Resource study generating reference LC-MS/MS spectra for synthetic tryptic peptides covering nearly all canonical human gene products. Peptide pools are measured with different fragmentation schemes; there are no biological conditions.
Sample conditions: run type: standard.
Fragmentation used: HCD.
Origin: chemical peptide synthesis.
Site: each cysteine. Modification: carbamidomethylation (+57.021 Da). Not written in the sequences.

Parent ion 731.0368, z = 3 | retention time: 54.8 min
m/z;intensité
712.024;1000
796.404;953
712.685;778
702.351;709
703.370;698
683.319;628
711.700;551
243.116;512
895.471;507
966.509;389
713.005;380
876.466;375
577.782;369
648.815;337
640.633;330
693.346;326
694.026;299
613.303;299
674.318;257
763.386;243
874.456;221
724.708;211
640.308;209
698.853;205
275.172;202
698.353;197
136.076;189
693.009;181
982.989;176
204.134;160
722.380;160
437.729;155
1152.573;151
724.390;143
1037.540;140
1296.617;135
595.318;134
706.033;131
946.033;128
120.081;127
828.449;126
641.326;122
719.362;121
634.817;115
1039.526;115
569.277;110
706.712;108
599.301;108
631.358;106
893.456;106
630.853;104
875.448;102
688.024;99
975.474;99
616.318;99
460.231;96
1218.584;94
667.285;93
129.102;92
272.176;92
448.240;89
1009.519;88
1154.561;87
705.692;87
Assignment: MGKLDAFIYDAAVLNYMAGK - 0.99
Elemental formula: C100H155N23O28S2 | Matched intensity: 41% | Backbone bonds with an ion: 13 of 19 | Neutral mass: 2190.089 Da
Explained peaks: 120.081 (imm F), 129.102 (y1-H2O), 136.076 (imm Y), 204.134 (y2), 275.172 (y3), 448.240 (y8(2+)), 569.277 (y5), 577.782 (b10(2+)), 613.303 (b11(2+)), 616.318 (b6), 640.308 (b12-NH3(2+)), 648.815 (b12(2+)), 683.319 (y6), 698.353 (b13(2+)), 698.853 (b13(2+) M+1), 763.386 (b7), 796.404 (y7), 876.466 (b8), 893.456 (b16(2+)), 895.471 (y8), 966.509 (y9), 1037.540 (y10), 1039.526 (b9), 1152.573 (y11), 1154.561 (b10), 1296.617 (b12)